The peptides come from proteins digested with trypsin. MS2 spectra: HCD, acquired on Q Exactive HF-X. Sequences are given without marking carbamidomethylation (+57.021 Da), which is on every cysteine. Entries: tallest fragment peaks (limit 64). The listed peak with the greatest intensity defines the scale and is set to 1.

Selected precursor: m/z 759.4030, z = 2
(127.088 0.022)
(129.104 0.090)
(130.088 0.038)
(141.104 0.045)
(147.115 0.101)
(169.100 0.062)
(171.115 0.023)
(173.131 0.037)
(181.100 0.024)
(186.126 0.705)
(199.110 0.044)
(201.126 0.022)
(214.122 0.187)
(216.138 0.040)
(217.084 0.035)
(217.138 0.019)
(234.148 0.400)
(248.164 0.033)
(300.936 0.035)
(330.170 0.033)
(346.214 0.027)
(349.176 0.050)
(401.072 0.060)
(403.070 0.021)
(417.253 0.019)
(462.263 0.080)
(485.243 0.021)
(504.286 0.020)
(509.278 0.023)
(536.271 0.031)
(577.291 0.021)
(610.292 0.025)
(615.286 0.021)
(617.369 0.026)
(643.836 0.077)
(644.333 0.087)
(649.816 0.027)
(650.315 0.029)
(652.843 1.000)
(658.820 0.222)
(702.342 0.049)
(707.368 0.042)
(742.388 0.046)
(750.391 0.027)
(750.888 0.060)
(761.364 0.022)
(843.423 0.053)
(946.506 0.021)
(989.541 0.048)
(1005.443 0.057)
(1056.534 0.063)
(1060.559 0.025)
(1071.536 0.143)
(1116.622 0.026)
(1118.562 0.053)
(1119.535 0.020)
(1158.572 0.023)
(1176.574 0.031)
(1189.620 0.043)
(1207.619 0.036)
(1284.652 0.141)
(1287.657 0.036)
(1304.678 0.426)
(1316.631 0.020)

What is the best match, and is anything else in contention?
NVPFNNRVDLDSK, probability 99%

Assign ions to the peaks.
y1-H2O (129.104) | y1-NH3 (130.088) | y1 (147.115) | a2 (186.126) | b2 (214.122) | y2-H2O (216.138) | y2 (234.148) | y6-NH3²⁺ (330.170) | y3 (349.176) | y4 (462.263) | y5 (577.291) | y11-H2O²⁺ (643.836) | y11-NH3²⁺ (644.333) | y11²⁺ (652.843) | parent-H2O²⁺ (750.391) | parent-NH3²⁺ (750.888) | y8 (946.506) | b9 (1056.534) | y9 (1060.559) | y10-H2O (1189.620) | y10 (1207.619) | b11 (1284.652) | y11-NH3 (1287.657) | y11 (1304.678)
Probably co-isolated: LSPTIDEHDFNTK [z=2] - b2 (201.126) | y2 (248.164) | y4 (509.278) | y6 (761.364) | y8 (1005.443) | y11 (1316.631)